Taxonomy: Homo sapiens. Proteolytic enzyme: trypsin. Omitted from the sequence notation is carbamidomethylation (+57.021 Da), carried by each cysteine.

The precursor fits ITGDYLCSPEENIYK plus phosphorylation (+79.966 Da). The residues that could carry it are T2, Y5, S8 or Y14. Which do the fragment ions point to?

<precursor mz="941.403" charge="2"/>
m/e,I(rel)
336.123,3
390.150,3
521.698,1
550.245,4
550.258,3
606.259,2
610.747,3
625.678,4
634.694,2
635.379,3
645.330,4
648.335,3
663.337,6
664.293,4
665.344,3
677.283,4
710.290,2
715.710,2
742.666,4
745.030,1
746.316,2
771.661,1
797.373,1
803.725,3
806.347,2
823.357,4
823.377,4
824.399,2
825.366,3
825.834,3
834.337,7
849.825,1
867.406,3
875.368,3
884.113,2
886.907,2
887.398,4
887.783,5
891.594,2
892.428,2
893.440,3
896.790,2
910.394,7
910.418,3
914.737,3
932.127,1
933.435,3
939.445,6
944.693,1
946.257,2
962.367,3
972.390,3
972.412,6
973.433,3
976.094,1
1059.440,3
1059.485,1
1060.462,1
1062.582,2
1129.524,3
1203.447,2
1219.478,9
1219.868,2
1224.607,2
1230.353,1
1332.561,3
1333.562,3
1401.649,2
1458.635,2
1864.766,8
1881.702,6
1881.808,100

Localized to Y14: ITGDYLCSPEENIY(ph)K. The ion evidence from y6 at 875.368, b8 at 910.394 and y7 at 972.412 matches a modified Y14 and not a modification on S8. Compatible with b8 at 910.394, y7 at 972.412 and y9 at 1219.478: Y14. Not compatible: Y5. The signal assigned to y13^2 at 834.337, b8 at 910.394 and y9 at 1219.478 is compatible with Y14 and not with T2.

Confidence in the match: secure, 99%
Peak annotations:
746.316: y5
875.368: y6
972.412: y7
1059.440: y8
1219.478: y9
1332.561: y10
834.337: y13^2
550.245: b5
663.337: b6
823.357: b7
910.394: b8
825.834: y13-NH3^2
645.330: b6-H2O
892.428: parent-H3PO4^2
1881.808: parent
1333.562: y10 13C